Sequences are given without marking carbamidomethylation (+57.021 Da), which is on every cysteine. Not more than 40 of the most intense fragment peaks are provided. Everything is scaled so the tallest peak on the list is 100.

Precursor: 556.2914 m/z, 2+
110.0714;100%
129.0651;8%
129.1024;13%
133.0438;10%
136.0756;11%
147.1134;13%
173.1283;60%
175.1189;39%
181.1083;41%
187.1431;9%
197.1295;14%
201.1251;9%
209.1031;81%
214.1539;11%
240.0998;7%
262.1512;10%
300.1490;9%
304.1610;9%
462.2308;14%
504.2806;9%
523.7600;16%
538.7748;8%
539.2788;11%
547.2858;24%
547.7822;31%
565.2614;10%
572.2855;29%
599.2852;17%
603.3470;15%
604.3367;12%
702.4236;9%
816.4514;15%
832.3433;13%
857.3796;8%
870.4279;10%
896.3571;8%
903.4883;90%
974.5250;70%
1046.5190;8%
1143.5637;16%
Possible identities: {"HASNVVVTER": 0.90}
Mods: none
Molecular formula: C46H78N16O16
Share of listed intensity explained: 66%
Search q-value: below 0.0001
From protein: Desmoglein-1 (DSG1, Q03763)
Residues: 864-873
Organism: Bos taurus
Neutral mass: 1110.568 Da
Fragment ions:
110.07,imm. H
173.13,int(VT-CO)
175.12,y1
181.11,a2
201.13,int(VT)
209.10,b2
304.16,y2
504.28,y4
547.29,p-H2O^2
547.78,p-NH3^2
603.35,y5
816.45,y7
903.49,y8
974.53,y9

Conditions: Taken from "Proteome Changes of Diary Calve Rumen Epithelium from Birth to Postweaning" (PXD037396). The sample analysed here came from Bos taurus. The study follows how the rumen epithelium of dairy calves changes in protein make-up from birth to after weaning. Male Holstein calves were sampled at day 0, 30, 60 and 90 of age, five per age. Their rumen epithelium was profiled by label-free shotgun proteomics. The peptides come from proteins digested with trypsin. For these measurements the instrument was Q Exactive HF and fragmentation was done by HCD.